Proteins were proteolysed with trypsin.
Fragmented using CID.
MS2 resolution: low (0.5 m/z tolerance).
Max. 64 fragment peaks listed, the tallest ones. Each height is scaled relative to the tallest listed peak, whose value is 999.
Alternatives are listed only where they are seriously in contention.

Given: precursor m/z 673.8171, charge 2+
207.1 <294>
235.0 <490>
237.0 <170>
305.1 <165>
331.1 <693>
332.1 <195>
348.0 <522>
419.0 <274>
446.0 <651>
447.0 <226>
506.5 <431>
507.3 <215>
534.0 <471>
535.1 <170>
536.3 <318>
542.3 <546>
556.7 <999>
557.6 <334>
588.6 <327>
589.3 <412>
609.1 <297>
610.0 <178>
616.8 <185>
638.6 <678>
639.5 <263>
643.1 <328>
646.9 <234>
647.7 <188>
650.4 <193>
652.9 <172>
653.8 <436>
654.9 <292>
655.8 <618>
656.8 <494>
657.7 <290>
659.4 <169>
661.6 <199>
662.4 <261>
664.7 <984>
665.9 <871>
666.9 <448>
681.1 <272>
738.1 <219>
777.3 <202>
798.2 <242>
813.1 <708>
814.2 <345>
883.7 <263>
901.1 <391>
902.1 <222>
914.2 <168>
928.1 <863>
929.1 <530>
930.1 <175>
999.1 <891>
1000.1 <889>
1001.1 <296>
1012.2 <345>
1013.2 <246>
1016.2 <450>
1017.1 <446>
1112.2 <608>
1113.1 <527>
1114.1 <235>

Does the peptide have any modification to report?
The answer is no.

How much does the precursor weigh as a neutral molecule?
1345.620 Da. Working: subtract the proton mass 1.00728 from the m/z, then multiply by 2.

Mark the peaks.
mz,ion
331.1,y3
446.0,y4
609.1,y5
813.1,y7
928.1,y8
999.1,y9
1112.2,y10
556.7,y10²⁺
235.0,b2
348.0,b3
419.0,b4
534.0,b5
681.1,b6
738.1,b7
901.1,b8
1016.2,b9
664.7,precursor-H2O²⁺
447.0,y4 isotope
535.1,b5 isotope
814.2,y7 isotope
902.1,b8 isotope
929.1,y8 isotope
1113.1,y10 isotope

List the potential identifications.
AYLADFGYDPSK
Posterior probability: 0.99
Also possible: none in contention